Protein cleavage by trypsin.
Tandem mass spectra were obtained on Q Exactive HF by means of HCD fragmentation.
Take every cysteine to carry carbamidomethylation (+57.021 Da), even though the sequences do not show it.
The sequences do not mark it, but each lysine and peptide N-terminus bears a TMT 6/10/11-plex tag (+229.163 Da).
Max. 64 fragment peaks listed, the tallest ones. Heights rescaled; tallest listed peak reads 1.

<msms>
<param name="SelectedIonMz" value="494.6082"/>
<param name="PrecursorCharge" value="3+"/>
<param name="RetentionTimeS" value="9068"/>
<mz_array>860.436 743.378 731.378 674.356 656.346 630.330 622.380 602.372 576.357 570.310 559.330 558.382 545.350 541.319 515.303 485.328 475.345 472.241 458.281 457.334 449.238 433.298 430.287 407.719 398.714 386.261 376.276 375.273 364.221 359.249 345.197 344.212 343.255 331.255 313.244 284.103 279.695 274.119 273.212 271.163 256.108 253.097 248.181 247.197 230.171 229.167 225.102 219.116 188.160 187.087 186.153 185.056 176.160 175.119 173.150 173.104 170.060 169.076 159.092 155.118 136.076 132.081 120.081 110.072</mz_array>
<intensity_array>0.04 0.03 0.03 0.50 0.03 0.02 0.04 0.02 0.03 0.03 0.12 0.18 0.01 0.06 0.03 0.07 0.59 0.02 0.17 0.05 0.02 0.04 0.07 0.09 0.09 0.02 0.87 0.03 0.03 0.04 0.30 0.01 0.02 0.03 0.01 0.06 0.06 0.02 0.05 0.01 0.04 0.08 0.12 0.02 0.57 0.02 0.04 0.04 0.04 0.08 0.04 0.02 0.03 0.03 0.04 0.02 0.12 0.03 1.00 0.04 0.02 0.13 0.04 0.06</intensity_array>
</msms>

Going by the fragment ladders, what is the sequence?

The precursor is at m/z 494.6082, its charge is 3+, and its neutral mass is 1480.803 Da.

y series, C-terminal residue first, counted from water plus a proton (19.018):
y1 376.276: +357.258 = K(+229.16)
y2 475.345: +99.069 = V
y3 622.380: +147.035 = M(+15.99)
Gap from the last y ion to MH+: 859.43 = a gap that this step does not resolve

The b-ion series, read from the N-terminus, with a start of 1.007 (one proton):
b1 345.197: +344.190 = D with the terminal +229.16
b2 458.281: +113.084 = L/I
b3 559.330: +101.049 = T
b4 674.356: +115.026 = D
b5 860.436: +186.080 = W
What remains between the final b ion and the whole peptide (MH+, less water)? 603.36 = a gap that this step does not resolve

The matched sequence, DLTDWM(ox)VK, has a theoretical mass of 1480.800 Da. These steps cannot tell L from I.

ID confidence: 99%
Assignments: 376.276 = y1 +K, 475.345 = y2 +V, 622.380 = y3 +M(ox), 345.197 = b1 +D, 458.281 = b2 +L, 559.330 = b3 +T, 674.356 = b4 +D, 860.436 = b5 +W, 359.249 = y1-NH3, 457.334 = y2-H2O, 558.382 = y3-CH4SO, 541.319 = b3-H2O, 656.346 = b4-H2O, 430.287 = a2, 159.092 = immonium W, 230.171 = whole tag